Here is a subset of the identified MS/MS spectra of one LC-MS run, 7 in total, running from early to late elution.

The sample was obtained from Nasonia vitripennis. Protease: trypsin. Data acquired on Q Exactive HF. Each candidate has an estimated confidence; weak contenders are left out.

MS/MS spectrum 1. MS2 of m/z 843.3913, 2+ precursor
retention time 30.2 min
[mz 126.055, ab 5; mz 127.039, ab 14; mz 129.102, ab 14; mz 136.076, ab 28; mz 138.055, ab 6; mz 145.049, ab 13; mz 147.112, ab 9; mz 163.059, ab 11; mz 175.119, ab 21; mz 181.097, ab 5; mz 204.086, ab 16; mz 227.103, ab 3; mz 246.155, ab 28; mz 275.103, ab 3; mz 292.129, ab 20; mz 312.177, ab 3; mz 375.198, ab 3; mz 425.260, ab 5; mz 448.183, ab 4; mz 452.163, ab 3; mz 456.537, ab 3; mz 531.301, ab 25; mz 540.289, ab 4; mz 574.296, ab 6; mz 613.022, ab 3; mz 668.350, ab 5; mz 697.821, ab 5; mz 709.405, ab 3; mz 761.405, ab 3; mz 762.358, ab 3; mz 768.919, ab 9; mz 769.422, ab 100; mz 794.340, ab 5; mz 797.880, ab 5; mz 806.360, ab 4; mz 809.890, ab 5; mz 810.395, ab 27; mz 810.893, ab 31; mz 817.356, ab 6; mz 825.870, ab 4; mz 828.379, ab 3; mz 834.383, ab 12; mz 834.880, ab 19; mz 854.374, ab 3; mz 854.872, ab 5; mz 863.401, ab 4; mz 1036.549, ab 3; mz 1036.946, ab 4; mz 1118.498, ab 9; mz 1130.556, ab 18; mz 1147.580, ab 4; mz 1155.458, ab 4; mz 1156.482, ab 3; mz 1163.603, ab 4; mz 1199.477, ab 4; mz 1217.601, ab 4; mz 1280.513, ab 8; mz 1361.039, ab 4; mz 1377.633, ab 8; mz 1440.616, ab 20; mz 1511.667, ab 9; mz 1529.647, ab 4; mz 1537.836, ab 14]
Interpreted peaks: 175.119 y1, 246.155 y2, 375.198 y3, 531.301 y4, 1147.580 y10, 574.296 y10^2, 697.821 y12^2, 292.129 b2, 452.163 b3, 806.360 b7, 1155.458 b10, 1440.616 b12, 1511.667 b13, 863.401 y7-NH3, 1130.556 y10-NH3, 1217.601 y11-NH3, 1377.633 y12-NH3, 275.103 b2-NH3, 834.383 prec-H2O^2, 834.880 prec-NH3^2, 136.076 Imm-Y
Peptide candidates:
1) YQC[Carbamidomethyl]SPGLAYDREAR (0.99)
Matched intensity: 39%

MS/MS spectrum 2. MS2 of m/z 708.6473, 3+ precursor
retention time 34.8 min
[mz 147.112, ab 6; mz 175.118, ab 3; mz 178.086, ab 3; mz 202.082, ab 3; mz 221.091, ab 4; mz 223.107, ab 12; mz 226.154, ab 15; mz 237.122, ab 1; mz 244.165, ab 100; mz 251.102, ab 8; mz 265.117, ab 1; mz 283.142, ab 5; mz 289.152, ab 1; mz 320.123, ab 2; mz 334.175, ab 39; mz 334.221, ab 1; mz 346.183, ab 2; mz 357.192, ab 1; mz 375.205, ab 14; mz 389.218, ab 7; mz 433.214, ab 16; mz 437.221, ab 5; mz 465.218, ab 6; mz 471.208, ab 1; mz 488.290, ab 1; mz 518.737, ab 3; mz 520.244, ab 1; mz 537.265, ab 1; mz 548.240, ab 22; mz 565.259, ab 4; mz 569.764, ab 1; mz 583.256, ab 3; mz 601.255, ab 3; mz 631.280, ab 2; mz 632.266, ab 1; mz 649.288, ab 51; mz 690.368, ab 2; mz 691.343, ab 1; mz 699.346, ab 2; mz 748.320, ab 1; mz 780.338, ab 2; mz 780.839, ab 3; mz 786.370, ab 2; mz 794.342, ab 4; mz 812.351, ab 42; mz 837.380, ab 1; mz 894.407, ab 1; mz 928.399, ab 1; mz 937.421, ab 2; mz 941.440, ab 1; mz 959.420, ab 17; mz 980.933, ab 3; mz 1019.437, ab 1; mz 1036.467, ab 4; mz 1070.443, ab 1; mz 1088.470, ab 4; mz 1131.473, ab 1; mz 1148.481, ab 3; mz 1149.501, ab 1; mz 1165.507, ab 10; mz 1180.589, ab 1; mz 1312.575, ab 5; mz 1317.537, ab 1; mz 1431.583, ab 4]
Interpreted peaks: 175.118 y1, 346.183 y3, 433.214 y4, 548.240 y5, 649.288 y6, 812.351 y7, 959.420 y8, 1088.470 y9, 1317.537 y11, 1431.583 y12, 780.338 y13^2, 937.421 y16^2, 980.933 y17^2, 251.102 b2, 565.259 b5, 1036.467 b9, 518.737 b9^2, 1165.507 b10, 583.256 b10^2, 1312.575 b11, 631.280 y6-H2O, 632.266 y6-NH3, 794.342 y7-H2O, 471.208 y8-H2O^2, 1070.443 y9-H2O, 320.123 b3-H2O, 1019.437 b9-NH3, 1148.481 b10-NH3, 223.107 a2, 537.265 a5, 202.082 internal SN, 237.122 internal YT-CO, 265.117 internal YT, 780.839 y13^2 13C
Peptide candidates:
1) YSSNLKNNDEFYTDSNGR (0.99)
Matched intensity: 51%

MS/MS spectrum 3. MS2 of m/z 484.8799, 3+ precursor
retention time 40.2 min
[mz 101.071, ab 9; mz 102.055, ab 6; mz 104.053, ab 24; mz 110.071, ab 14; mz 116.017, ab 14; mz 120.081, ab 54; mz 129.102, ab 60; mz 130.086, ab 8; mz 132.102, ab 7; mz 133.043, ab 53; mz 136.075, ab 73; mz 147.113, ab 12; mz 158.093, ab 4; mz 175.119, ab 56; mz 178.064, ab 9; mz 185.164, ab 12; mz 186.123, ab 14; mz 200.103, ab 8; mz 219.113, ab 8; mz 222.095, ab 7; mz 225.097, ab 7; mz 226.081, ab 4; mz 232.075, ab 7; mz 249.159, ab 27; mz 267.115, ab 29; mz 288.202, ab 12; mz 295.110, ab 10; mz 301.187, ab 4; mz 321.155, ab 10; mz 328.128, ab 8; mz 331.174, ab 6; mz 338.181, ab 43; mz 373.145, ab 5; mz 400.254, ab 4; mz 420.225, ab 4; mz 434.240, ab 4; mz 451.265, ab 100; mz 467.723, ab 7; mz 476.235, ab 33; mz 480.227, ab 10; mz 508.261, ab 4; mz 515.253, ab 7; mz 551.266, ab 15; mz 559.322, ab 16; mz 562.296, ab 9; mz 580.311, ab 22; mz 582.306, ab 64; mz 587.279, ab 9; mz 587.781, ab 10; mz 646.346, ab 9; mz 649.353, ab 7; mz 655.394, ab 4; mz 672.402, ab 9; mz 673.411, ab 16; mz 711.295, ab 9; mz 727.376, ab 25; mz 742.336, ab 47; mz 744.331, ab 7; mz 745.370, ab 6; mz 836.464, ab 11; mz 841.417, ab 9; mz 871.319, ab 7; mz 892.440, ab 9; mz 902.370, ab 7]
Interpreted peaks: 175.119 y1, 338.181 y2, 451.265 y3, 582.306 y4, 742.336 y5, 902.370 y6, 186.123 b2, 480.227 b4, 551.266 b5, 711.295 b6, 871.319 b7, 158.093 y1-NH3, 321.155 y2-NH3, 434.240 y3-NH3, 331.174 b3-H2O, 232.075 internal AC[Carbamidomethyl], 267.115 internal YM-CO, 295.110 internal YM, 104.053 Imm-M, 133.043 Imm-C(cam), 136.075 Imm-Y
Peptide candidates:
1) GKYMAC[Carbamidomethyl]C[Carbamidomethyl]MLYR (0.99)
Matched intensity: 53%
Probably mixed in: YLSGHFDTEVGPK (3+, m/z 483.91): 147.113 y1, 301.187 y3, 400.254 y4, 745.370 y7, 892.440 y8

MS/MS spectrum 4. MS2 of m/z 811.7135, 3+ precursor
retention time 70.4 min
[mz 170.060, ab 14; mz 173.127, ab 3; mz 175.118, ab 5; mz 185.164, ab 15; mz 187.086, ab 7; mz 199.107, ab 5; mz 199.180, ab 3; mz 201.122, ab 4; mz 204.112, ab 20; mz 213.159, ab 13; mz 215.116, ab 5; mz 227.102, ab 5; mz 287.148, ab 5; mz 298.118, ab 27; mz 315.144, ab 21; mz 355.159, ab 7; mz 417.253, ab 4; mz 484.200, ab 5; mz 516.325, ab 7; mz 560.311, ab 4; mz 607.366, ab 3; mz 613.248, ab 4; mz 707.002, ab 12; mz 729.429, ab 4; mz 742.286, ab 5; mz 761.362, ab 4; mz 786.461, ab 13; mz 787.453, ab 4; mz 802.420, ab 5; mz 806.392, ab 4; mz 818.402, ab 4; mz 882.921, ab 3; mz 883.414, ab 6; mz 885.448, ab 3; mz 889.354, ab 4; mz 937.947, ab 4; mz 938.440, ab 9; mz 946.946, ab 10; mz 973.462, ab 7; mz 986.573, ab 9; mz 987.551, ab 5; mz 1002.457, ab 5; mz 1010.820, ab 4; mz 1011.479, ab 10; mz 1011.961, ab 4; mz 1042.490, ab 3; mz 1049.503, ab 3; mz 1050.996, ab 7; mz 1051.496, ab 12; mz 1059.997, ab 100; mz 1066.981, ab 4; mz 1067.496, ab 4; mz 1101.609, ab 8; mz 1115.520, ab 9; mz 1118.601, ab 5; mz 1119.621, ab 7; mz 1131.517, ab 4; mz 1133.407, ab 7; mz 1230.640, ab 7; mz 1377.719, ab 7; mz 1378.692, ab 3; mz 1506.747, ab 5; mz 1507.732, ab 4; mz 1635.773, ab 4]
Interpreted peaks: 417.253 y3, 516.325 y4, 729.429 y6, 786.461 y7, 986.573 y9, 1101.609 y10, 1230.640 y11, 1377.719 y12, 1506.747 y13, 1635.773 y14, 818.402 y14^2, 882.921 y15^2, 946.946 y16^2, 1011.479 y17^2, 1059.997 y18^2, 707.002 y18^3, 315.144 b2, 937.947 y16-H2O^2, 938.440 y16-NH3^2, 1002.457 y17-H2O^2, 1050.996 y18-H2O^2, 1051.496 y18-NH3^2, 1115.520 y19-NH3^2, 298.118 b2-NH3, 287.148 a2, 173.127 internal SL-CO, 199.107 internal PE-CO, 201.122 internal SL, 227.102 internal PE, 355.159 internal QPE, 484.200 internal PEQE, 613.248 internal PEQEE, 742.286 internal PEQEEE, 883.414 y15^2 13C
Peptide candidates:
1) WQPEQEEEFEDSLGNVVNRK (0.99)
Matched intensity: 67%

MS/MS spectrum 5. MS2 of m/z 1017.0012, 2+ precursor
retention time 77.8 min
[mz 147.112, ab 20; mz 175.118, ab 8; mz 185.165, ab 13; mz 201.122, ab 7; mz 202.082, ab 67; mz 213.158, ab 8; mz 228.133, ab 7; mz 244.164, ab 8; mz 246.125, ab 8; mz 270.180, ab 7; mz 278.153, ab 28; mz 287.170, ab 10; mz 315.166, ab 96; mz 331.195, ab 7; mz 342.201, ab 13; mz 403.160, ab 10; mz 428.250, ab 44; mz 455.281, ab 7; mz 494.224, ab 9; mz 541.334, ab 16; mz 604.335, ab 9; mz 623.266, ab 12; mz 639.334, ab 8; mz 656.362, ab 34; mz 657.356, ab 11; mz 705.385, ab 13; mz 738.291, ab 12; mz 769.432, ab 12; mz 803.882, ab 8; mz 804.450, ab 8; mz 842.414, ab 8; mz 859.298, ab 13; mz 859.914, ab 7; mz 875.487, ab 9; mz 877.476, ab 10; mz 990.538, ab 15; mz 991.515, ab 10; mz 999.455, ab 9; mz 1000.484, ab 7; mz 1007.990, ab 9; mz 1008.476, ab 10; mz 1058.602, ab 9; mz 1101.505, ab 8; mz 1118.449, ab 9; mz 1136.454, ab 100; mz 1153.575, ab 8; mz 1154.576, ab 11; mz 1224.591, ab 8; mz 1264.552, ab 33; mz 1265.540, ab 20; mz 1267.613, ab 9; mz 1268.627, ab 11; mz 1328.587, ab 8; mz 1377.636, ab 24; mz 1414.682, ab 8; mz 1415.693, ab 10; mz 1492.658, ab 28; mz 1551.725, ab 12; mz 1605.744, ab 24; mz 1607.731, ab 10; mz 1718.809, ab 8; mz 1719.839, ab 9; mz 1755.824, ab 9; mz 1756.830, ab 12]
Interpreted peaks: 147.112 y1, 278.153 y2, 494.224 y4, 623.266 y5, 738.291 y6, 1136.454 y9, 1264.552 y10, 1377.636 y11, 1492.658 y12, 1605.744 y13, 1718.809 y14, 859.914 y14^2, 202.082 b2, 315.166 b3, 428.250 b4, 541.334 b5, 656.362 b6, 769.432 b7, 1755.824 b15, 1118.449 y9-H2O, 639.334 b6-NH3, 287.170 a3, 1007.990 prec-H2O^2, 1008.476 prec-NH3^2, 228.133 internal NI, 342.201 internal ILD, 1756.830 b15 13C
Peptide candidates:
1) SNIILDIKPWDDETDMK (0.99)
Matched intensity: 65%

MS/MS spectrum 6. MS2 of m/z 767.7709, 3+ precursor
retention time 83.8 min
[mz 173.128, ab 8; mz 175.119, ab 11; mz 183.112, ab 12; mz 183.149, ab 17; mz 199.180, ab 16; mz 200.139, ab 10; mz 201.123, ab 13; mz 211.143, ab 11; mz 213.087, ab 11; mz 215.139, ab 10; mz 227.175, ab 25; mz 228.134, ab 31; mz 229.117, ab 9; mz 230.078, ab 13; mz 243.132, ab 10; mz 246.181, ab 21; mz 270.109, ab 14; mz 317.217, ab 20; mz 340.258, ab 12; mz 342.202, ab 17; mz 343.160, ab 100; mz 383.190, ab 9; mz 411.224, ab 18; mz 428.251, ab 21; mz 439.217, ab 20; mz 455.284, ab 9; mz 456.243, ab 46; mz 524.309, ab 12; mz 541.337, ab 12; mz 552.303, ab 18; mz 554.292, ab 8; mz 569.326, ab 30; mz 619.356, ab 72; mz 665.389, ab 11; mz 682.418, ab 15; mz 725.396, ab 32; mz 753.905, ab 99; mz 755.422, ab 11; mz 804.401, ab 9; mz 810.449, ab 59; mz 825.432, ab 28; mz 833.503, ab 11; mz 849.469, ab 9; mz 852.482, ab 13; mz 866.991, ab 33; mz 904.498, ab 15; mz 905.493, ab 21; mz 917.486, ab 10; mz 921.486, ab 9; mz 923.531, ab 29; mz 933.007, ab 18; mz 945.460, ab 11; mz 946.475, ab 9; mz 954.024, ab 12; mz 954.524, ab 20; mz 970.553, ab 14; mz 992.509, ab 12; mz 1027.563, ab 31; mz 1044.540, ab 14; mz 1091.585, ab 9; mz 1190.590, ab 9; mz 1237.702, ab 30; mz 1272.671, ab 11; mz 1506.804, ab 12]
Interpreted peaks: 246.181 y2, 317.217 y3, 970.553 y8, 1027.563 y9, 1237.702 y11, 619.356 y11^2, 725.396 y13^2, 1506.804 y14, 753.905 y14^2, 810.449 y15^2, 866.991 y16^2, 923.531 y17^2, 228.134 b2, 343.160 b3, 456.243 b4, 569.326 b5, 682.418 b6, 541.337 y5-NH3, 439.217 b4-NH3, 552.303 b5-NH3, 665.389 b6-NH3, 200.139 a2, 428.251 a4, 183.149 internal PL-CO, 199.180 internal IL-CO, 201.123 internal DI-CO, 211.143 internal PL, 213.087 internal PD, 227.175 internal IL, 229.117 internal DI, 230.078 internal ND, 270.109 internal GPD, 340.258 internal ILL, 342.202 internal DIL, 383.190 internal LGPD, 455.284 internal DILL
Peptide candidates:
1) LNDILLLGPDPLGHFQQIAVK (0.98)
Matched intensity: 73%

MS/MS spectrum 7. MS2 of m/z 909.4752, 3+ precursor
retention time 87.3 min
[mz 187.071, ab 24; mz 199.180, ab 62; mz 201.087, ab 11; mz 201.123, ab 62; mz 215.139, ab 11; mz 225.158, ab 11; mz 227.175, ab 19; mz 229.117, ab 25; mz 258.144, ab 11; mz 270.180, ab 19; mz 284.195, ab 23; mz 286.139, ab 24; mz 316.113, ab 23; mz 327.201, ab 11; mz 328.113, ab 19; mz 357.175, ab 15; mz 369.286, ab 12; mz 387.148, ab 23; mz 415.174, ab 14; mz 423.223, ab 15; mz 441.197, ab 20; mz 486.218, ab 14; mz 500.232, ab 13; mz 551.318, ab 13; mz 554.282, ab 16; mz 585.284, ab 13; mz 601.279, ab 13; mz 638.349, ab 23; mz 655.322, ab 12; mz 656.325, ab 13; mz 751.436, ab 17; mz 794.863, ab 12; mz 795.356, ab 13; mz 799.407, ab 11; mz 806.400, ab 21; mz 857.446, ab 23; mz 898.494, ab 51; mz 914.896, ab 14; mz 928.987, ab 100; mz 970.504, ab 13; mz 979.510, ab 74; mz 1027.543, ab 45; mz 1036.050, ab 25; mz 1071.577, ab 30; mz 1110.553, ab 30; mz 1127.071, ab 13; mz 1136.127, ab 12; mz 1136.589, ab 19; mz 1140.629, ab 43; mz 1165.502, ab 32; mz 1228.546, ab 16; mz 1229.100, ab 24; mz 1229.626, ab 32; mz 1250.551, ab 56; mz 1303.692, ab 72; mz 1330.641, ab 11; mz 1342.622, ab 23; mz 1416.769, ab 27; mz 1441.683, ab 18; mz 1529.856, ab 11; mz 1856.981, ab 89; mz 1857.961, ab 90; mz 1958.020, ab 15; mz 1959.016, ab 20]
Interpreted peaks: 423.223 y3, 551.318 y4, 638.349 y5, 751.436 y6, 898.494 y7, 1027.543 y8, 1140.629 y9, 1303.692 y10, 1416.769 y11, 1529.856 y12, 1856.981 y15, 928.987 y15^2, 1958.020 y16, 979.510 y16^2, 1036.050 y17^2, 1071.577 y18^2, 270.180 b3, 327.201 b4, 585.284 b6, 656.325 b7, 258.144 y2-H2O, 970.504 y16-H2O^2, 187.071 internal GE, 199.180 internal LL-CO, 201.087 internal EA, 201.123 internal LS, 215.139 internal LT, 227.175 internal LL, 229.117 internal DL, 286.139 internal VGE, 316.113 internal GEE, 328.113 internal PDD, 387.148 internal GEEA, 441.197 internal PDDL, 554.282 internal PDDLL, 1959.016 y16 13C
Peptide candidates:
1) AVVGEEALTPDDLLYLEFLSKFEK (0.99)
Matched intensity: 65%